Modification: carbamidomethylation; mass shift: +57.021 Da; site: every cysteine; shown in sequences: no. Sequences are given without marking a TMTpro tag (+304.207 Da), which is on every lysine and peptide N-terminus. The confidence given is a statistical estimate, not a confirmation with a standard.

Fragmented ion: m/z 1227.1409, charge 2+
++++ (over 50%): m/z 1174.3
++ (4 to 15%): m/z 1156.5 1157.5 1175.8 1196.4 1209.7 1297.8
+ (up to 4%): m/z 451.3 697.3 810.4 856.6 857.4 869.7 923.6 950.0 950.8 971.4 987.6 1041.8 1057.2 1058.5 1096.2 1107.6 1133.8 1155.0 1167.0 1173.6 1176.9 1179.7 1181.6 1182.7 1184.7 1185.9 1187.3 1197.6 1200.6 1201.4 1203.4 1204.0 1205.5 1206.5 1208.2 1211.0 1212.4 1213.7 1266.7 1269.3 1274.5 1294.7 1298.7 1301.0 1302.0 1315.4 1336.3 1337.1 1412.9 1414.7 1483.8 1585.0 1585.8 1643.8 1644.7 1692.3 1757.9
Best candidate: SGTFCLADTCLLLMDK, probability 0.90
PTMs: only the fixed ones; Elemental formula: C94[13C]14H179N21[15N]4O32S3; Mass error: +0.5 ppm; Matched intensity: 9%; Bond coverage: 5 of 15; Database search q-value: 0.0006; Protein's organism: Homo sapiens; Measured neutral mass: 2452.267 Da; Order taken from the database: S1-A7, T9-L11, L13-D15
Ion assignments: 451.3 y1, 810.4 y4, 923.6 y5, 1156.5 b8, 1297.8 y8, 1298.7 y8 13C, 1412.9 y9, 1643.8 b12

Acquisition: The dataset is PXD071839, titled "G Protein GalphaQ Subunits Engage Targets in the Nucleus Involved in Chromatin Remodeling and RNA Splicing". Material from Homo sapiens was analysed. The peptides result from digestion with trypsin. The measurements used Orbitrap Fusion as the mass spectrometer and CID for fragmentation. Low-resolution MS/MS; allow 0.5 m/z on fragment masses.